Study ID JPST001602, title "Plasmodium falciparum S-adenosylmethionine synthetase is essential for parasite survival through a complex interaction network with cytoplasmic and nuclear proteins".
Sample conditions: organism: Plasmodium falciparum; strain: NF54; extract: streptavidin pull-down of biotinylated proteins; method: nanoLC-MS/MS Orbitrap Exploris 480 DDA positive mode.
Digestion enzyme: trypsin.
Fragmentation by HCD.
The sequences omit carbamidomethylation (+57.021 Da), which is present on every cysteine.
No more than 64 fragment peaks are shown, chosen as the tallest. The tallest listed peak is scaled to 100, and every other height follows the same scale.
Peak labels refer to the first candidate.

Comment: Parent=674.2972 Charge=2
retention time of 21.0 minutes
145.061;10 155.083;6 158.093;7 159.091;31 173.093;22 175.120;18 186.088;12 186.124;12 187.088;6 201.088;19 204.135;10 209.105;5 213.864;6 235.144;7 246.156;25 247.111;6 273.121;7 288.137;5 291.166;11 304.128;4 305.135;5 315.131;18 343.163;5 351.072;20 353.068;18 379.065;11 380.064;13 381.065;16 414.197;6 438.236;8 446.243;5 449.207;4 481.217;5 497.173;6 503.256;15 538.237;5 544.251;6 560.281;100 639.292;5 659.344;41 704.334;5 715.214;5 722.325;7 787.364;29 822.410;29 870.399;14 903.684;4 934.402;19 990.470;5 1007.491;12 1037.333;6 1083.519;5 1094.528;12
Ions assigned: 204.135 y2 | 291.166 y3 | 438.236 y4 | 787.364 y7 | 934.402 y8 | 201.088 b2 | 315.131 b3 | 414.197 b4 | 186.124 y2-H2O | 870.399 y8-CH4SO | 1083.519 y10-CH4SO | 173.093 a2 | 343.163 ENV internal | 497.173 M[+15.9949]GYE internal
Assignment: AENVM[+15.9949]GYEFSGK, 99%
Chemical formula: C58H86N14O21S; Matched intensity: 27%; Backbone bonds with an ion: 7 of 11; Order not shown by the fragments: A1-E2, G6-E8, G11-K12